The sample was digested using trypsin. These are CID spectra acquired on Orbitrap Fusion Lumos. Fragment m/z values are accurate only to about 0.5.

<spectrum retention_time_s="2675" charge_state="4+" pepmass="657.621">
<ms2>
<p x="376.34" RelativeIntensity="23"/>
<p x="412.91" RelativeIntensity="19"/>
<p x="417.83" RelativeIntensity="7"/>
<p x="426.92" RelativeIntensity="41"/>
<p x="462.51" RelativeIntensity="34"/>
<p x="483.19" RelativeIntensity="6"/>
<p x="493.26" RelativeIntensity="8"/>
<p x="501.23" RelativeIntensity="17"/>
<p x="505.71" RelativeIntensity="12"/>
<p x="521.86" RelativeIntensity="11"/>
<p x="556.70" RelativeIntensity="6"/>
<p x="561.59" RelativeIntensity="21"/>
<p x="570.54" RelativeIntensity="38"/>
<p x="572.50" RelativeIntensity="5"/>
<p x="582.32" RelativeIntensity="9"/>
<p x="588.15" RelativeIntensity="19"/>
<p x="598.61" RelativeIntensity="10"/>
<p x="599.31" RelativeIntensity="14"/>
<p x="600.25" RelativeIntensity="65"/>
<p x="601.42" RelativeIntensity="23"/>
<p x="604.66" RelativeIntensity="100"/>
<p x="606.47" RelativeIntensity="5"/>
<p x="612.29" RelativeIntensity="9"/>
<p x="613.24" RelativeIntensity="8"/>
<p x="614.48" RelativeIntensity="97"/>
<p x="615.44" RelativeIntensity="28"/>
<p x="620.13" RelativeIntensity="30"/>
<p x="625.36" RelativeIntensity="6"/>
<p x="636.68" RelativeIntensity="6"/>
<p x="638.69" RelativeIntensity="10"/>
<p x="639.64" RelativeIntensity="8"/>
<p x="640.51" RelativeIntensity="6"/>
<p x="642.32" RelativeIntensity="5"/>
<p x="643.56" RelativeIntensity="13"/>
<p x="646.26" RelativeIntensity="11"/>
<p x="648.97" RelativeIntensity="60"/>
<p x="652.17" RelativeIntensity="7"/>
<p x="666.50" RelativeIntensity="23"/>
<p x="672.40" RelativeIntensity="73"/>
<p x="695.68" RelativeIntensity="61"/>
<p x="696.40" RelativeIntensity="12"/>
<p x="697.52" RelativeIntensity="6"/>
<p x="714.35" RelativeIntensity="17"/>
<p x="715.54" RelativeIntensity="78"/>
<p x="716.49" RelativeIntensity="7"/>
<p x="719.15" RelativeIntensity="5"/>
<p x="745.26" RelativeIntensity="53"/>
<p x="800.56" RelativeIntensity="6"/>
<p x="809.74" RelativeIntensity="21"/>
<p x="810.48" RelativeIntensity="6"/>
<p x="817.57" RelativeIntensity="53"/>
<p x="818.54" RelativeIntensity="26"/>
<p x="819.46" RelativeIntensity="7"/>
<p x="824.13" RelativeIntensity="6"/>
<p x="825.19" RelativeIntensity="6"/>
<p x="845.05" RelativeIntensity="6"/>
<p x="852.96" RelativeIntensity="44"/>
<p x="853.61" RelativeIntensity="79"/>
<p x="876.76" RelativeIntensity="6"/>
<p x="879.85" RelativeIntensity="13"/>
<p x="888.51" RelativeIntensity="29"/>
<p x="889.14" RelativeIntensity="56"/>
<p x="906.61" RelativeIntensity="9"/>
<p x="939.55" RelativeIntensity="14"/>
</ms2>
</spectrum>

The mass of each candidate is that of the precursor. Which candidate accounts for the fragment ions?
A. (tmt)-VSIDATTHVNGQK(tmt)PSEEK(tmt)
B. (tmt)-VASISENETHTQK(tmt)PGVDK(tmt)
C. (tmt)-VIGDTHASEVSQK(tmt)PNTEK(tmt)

C fits best. The number of matched b and y ions is 11 for A, 7 for B and 21 for C.

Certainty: 99%
Labelled peaks: y1 = 376.34, y3 = 606.47, y5 = 817.57, y6++ = 588.15, y7++ = 652.17, y8++ = 695.68, y9++ = 745.26, y10++ = 809.74, y11++ = 852.96, y12++ = 888.51, y13+++ = 638.69, y14+++ = 672.40, b4 = 614.48, b5 = 715.54, b6++ = 426.92, b7++ = 462.51, b9++ = 570.54, b10++ = 620.13, b13+++ = 604.66, b9-H2O++ = 561.59, b4 iso1 = 615.44, b5 iso1 = 716.49, y5 iso1 = 818.54